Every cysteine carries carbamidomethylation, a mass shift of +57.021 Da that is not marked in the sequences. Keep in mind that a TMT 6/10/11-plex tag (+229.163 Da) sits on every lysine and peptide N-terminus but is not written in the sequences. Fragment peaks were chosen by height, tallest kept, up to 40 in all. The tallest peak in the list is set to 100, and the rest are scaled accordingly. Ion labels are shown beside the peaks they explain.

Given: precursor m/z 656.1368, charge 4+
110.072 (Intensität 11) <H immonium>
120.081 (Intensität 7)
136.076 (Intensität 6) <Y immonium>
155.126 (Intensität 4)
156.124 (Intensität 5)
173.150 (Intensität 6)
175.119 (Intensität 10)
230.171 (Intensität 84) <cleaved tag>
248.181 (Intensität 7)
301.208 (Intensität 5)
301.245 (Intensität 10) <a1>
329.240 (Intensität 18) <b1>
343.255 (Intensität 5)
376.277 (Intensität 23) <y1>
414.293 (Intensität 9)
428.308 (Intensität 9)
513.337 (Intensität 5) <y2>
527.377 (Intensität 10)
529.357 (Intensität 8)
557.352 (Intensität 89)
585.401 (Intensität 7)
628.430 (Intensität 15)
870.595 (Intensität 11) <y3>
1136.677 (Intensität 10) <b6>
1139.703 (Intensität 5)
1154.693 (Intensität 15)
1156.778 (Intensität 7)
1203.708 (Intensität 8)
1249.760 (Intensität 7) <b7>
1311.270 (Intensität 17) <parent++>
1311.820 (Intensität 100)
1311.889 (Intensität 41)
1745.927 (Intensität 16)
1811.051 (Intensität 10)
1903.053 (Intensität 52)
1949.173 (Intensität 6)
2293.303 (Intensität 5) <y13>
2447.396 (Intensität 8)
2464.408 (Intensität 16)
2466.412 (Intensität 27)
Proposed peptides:
  VGKTYELLNCDKHK, strong
Chemical formula: C106[13C]16H201N25[15N]4O31S
Calculated monoisotopic mass: 2620.5182 Da
Error: -0.0 ppm
Bonds covered: 6 of 13
Protein: Ribosomal RNA small subunit methyltransferase NEP1 (EMG1, Q92979)
Position in protein: 57-70
Species: Homo sapiens
Neutral mass: 2620.518 Da

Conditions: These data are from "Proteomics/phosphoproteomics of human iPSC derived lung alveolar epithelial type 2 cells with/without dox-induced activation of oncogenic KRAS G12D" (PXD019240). The sample was obtained from Homo sapiens. Sample conditions: strain: iPSC line with NKX2-1 GFP and SFTPC tdTomato reporters; material: iPSC-derived alveolar epithelial type 2 cells; genotype: doxycycline-inducible KRAS G12D in AAVS1; extract: whole proteome; tmt mix: doxycycline vs vehicle. Proteins were cut into peptides with trypsin. Source instrument: Q Exactive HF-X. Fragments with a clear isotope pattern were recalculated as singly charged ions.